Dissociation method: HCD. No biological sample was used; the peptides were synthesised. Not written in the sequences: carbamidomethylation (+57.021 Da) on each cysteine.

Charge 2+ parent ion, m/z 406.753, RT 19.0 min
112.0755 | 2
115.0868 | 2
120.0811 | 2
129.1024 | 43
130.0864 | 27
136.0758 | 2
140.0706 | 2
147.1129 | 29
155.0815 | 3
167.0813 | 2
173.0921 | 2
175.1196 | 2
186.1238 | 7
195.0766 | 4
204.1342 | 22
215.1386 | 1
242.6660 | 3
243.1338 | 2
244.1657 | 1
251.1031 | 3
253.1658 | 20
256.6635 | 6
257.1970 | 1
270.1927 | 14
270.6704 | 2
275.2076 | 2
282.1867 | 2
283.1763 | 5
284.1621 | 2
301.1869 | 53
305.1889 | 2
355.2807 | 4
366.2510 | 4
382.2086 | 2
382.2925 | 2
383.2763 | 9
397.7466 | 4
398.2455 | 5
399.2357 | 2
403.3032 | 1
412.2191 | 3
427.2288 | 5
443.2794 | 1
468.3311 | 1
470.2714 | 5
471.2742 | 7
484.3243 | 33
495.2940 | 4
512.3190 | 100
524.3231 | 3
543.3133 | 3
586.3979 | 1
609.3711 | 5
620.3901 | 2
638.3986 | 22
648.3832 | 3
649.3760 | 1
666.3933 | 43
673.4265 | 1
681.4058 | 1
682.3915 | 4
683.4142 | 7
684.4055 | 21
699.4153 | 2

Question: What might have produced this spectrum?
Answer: {"IRLEPGK": "near certain, 99%"}

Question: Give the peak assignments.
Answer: y1-H2O at 129.1024, y1-NH3 at 130.0864, y1 at 147.1129, int(PG) at 155.0815, y2-H2O at 186.1238, y2 at 204.1342, int(LE-CO) at 215.1386, int(LE) at 243.1338, b2-NH3 at 253.1658, b4^2+ at 256.6635, b2 at 270.1927, y3-H2O at 283.1763, y3-NH3 at 284.1621, y3 at 301.1869, b5^2+ at 305.1889, a3 at 355.2807, b3-NH3 at 366.2510, b3 at 383.2763, prec-H2O^2+ at 397.7466, int(RLE) at 399.2357, y4-H2O at 412.2191, a4 at 484.3243, b4-NH3 at 495.2940, b4 at 512.3190, y5 at 543.3133, b5 at 609.3711, a6 at 638.3986, b6-H2O at 648.3832, b6 at 666.3933, y6-H2O at 681.4058, y6-NH3 at 682.3915, y6 at 699.4153

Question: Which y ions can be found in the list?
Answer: y1, y2, y3, y5 and y6.

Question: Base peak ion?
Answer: The m/z 512.3190 peak is b4, meaning the first 4 residues (IRLE), charge 1+.

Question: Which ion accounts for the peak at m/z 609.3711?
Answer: The ion b5 accounts for m/z 609.3711: the first 5 residues (IRLEP), charge 1+.